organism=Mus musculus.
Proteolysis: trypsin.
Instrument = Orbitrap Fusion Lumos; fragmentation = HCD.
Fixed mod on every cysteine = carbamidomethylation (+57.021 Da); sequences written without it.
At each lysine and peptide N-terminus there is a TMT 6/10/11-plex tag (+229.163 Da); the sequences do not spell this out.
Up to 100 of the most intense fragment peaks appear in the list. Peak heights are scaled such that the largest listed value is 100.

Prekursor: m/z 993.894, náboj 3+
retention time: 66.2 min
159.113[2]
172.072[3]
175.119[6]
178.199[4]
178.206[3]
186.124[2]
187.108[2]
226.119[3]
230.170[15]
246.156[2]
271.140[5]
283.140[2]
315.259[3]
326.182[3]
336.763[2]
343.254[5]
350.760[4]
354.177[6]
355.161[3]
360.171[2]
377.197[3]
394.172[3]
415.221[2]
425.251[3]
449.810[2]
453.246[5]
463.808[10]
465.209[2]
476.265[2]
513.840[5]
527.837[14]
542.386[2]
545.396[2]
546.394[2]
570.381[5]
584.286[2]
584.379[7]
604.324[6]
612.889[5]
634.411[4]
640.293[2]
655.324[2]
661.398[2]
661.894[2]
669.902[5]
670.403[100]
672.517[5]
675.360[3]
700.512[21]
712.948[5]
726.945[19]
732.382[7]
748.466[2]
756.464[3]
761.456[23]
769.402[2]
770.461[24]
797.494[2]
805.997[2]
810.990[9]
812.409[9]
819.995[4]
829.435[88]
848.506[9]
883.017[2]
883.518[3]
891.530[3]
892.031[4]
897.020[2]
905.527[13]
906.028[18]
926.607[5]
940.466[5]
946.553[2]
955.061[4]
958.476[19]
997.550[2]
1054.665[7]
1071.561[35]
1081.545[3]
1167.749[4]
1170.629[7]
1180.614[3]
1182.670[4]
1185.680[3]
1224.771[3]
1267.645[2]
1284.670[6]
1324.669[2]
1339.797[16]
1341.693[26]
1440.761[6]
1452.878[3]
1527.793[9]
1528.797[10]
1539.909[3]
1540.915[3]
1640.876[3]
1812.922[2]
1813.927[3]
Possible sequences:
1. LKPEQLGDISVGNVLEPGAGAVMAR [99%]
Modifications: only the fixed ones; Share of listed intensity explained: 88%; Backbone bonds with an ion: 22 of 24; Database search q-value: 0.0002; Protein: 3-ketoacyl-CoA thiolase A, peroxisomal (Acaa1a, Q921H8); Location: 78-102; Taxon: Mus musculus; Residues the ladder does not order: P3-E4, G20-A21
Interpreted peaks: 670.403 [b8 2+], 829.435 [y9], 1071.561 [y11], 1341.693 [y14], 770.461 [b10 2+], 761.456 [b10-H2O 2+], 700.512 [b2], 726.945 [b9 2+], 958.476 [y10], 906.028 [b13 2+ iso1], 1339.797 [b8], 230.170 [cleaved tag], 527.837 [b5 2+], 905.527 [b13 2+], 1528.797 [y16 iso1], 463.808 [b4 2+], 848.506 [b12 2+], 810.990 [b11-H2O 2+], 1527.793 [y16], 812.409 [y9-NH3], 732.382 [y8], 584.379 [b6 2+], 1170.629 [y12], 1054.665 [b5], 354.177 [int. PGAGA], 175.119 [y1], 604.324 [y6], 1284.670 [y13], 1440.761 [y15], 453.246 [int. PGAGAV], 612.889 [b7 2+], 672.517 [a2], 926.607 [b4], 343.254 [b1], 940.466 [y10-H2O], 271.140 [int. VGN], 350.760 [b2 2+], 819.995 [b11 2+], 1167.749 [b6], 955.061 [b14 2+], 315.259 [a1], 1452.878 [b9], 1640.876 [y17], 675.360 [y7], 226.119 [int. PGA], 1540.915 [b10 iso1], 1813.927 [y19 iso1], 1539.909 [b10], 1224.771 [b7], 172.072 [int. GN], 377.197 [y3], 355.161 [int. PEQ], 897.020 [b13-NH3 2+], 640.293 [int. PEQLGD], 283.140 [int. PGAG], 415.221 [y9 2+], 476.265 [y4], 661.894 [b8-NH3 2+], 1324.669 [y14-NH3], 661.398 [b8-H2O 2+], 187.108 [int. SV], 159.113 [int. SV-CO], 1267.645 [y13-NH3], 246.156 [y2], 360.171 [y3-NH3], 946.553 [b14-NH3 2+], 1812.922 [y19]